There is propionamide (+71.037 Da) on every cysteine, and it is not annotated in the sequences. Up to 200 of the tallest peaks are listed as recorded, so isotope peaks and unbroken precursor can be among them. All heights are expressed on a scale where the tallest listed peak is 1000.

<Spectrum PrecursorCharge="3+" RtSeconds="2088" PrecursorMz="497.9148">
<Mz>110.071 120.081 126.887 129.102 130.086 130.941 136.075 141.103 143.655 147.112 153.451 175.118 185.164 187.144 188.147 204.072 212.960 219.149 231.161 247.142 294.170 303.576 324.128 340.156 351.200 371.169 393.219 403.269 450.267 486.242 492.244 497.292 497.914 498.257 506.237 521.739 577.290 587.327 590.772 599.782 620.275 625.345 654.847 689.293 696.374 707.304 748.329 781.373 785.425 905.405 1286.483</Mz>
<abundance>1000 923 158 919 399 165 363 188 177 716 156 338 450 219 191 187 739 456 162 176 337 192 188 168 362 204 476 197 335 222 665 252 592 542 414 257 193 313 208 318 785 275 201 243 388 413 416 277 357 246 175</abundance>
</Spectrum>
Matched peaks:
imm H: 110.07
imm F: 120.08
y1-H2O+: 129.10
y1-NH3+: 130.09
y1+: 147.11
y5++: 294.17
y3+: 351.20
y7++: 393.22
y4+: 450.27
p-NH3+++: 492.24
p+++: 497.91
b4+: 506.24
b9++: 521.74
y5+: 587.33
b11-H2O++: 590.77
b11++: 599.78
b5+: 620.28
b6-H2O+: 689.29
b6+: 707.30
y7+: 785.43
b8+: 905.41
Peptide call: FRSDNSPTHVGFK
Probability correct: 99%
Close rivals: nothing close
Modifications: none | Elemental formula: C66H98N20O20 | Calculated monoisotopic mass: 1490.7266 Da | Mass error: -2.7 ppm | Intensity explained: 56% | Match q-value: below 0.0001 | Taxon: Bos taurus | Observed mass: 1490.723 Da

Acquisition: Source species: Bos taurus. Peptides were produced with trypsin as the protease. Mass spectrometer used: Q Exactive HF.